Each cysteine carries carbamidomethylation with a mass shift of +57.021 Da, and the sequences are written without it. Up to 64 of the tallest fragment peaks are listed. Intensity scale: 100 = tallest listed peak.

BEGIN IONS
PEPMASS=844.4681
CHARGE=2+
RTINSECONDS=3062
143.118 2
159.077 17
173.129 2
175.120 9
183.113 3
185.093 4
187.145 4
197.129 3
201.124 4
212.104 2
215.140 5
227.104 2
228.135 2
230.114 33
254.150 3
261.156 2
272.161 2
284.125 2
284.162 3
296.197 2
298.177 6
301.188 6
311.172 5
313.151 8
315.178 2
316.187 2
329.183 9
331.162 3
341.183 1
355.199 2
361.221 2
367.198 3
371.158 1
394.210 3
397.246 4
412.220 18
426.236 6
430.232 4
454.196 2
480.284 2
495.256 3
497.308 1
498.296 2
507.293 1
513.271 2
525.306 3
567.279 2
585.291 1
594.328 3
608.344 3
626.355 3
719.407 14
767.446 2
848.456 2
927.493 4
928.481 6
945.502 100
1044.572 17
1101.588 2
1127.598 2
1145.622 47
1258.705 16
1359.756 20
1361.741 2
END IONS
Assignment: TGAVTITVPEGSTLSVR 99%
Mods: none | Formula: C72H126N20O26 | Theoretical neutral mass: 1686.9152 Da | Mass error: +3.8 ppm | Share of listed intensity explained: 84% | Cleavages seen: 11 of 16 | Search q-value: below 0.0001 | From protein: Uncharacterized protein (HMPREF9195_01905, A0AA87TEF7)
Peaks accounted for:
175.12  y1
361.22  y3
719.41  y7
848.46  y8
945.50  y9
1044.57  y10
1145.62  y11
1258.71  y12
1359.76  y13
159.08  b2
230.11  b3
329.18  b4
430.23  b5
927.49  y9-H2O
928.48  y9-NH3
212.10  b3-H2O
311.17  b4-H2O
412.22  b5-H2O
525.31  b6-H2O
626.36  b7-H2O
301.19  a4
173.13  int. VT-CO
183.11  int. VT-H2O
187.15  int. TI-CO
197.13  int. VP
201.12  int. VT
215.14  int. TI
227.10  int. PE
228.14  int. GAV
254.15  int. AVT-H2O
272.16  int. AVT
284.13  int. PEG
298.18  int. TVP
316.19  int. TIT
371.16  int. PEGS
585.29  int. PEGSTL

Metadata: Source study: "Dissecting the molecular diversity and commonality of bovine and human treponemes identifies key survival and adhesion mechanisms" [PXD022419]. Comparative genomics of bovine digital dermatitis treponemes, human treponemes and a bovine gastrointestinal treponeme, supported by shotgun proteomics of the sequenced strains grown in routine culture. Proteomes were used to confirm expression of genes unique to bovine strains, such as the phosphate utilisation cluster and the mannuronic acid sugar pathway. The sample: material: cell pellet. The proteins had been digested by trypsin. Spectra were acquired on Q Exactive.